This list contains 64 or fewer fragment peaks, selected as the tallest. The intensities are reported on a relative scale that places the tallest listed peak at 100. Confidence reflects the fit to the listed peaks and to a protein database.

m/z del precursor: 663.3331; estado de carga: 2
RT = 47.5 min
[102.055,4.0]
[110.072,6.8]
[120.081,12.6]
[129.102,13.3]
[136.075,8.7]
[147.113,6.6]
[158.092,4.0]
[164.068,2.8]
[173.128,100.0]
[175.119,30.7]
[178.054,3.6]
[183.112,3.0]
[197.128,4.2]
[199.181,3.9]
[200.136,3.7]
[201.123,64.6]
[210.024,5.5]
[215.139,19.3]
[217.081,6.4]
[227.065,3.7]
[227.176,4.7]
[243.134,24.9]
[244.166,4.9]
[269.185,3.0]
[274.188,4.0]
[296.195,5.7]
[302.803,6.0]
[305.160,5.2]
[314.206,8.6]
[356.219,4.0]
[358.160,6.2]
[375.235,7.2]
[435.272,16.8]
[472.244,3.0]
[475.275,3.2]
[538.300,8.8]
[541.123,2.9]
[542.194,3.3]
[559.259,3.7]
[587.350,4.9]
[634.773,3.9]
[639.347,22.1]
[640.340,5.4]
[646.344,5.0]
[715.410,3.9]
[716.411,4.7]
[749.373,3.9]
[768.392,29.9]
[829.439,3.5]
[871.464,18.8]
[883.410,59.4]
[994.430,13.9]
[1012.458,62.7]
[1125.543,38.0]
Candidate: SLLEDETYTVR, 99%
Modified residues: none
Calculated mass: 1324.6511 Da
Bond coverage: 9 of 10
Order not shown by the fragments: S1-L2
Identified fragments: [(173.13, "a(2)+"), (201.12, "b(2)+"), (1012.46, "y(8)+"), (883.41, "y(7)+"), (1125.54, "y(9)+"), (175.12, "y(1)+"), (768.39, "y(6)+"), (243.13, "LE internal"), (639.35, "y(5)+"), (215.14, "LE-CO internal"), (538.30, "y(4)+"), (136.08, "immonium Y"), (314.21, "b(3)+"), (375.24, "y(3)+"), (358.16, "LED internal"), (296.20, "b(3)-H2O+"), (227.18, "LL internal"), (158.09, "y(1)-NH3+"), (274.19, "y(2)+"), (102.06, "immonium E"), (356.22, "LLE internal"), (199.18, "LL-CO internal"), (183.11, "b(2)-H2O+")]

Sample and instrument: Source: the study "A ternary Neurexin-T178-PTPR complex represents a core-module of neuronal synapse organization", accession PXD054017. Organisms in this study: Mus musculus and Rattus norvegicus. Digest: trypsin.